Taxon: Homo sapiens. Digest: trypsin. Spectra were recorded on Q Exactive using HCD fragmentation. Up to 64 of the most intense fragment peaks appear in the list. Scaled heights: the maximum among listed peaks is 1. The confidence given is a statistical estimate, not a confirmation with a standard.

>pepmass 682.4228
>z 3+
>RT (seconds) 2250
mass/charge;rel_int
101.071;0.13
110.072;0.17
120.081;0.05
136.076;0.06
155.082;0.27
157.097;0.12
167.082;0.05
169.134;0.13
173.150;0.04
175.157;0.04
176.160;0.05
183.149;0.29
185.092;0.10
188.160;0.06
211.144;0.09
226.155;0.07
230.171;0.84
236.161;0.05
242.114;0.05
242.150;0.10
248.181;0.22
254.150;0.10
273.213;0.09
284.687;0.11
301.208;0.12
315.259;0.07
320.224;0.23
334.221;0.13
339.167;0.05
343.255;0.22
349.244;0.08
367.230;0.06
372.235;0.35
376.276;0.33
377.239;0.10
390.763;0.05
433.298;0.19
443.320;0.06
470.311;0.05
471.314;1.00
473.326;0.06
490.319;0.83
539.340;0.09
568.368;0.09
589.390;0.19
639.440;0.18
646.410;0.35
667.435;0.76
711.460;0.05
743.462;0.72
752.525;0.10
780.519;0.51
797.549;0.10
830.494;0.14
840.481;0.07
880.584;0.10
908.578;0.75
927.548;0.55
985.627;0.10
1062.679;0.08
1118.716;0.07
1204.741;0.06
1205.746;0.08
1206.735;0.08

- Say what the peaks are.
  - 101.071: immonium Q
- 155.082: int PG
- 157.097: int GV
- 167.082: int PS-H2O
- 183.149: int PL-CO
- 185.092: int PS
- 211.144: int PL
- 230.171: tag ion
- 242.114: int SPG
- 242.150: int LQ
- 254.150: int PGV
- 315.259: a1
- 339.167: int PSPG
- 343.255: b1
- 372.235: y6(2+)
- 376.276: y1
- 433.298: y2
- 443.320: a2
- 471.314: b2
- 490.319: y3
- 568.368: b3
- 589.390: y4
- 639.440: a4
- 646.410: y5
- 667.435: b4
- 743.462: y6
- 752.525: a5
- 780.519: b5
- 830.494: y7
- 880.584: a6
- 908.578: b6
- 927.548: y8
- 1118.716: b8

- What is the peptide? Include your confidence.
  [+229.1629]-LQPVLQPLPSPGVGGK[+229.1629]
Match confidence: 0.99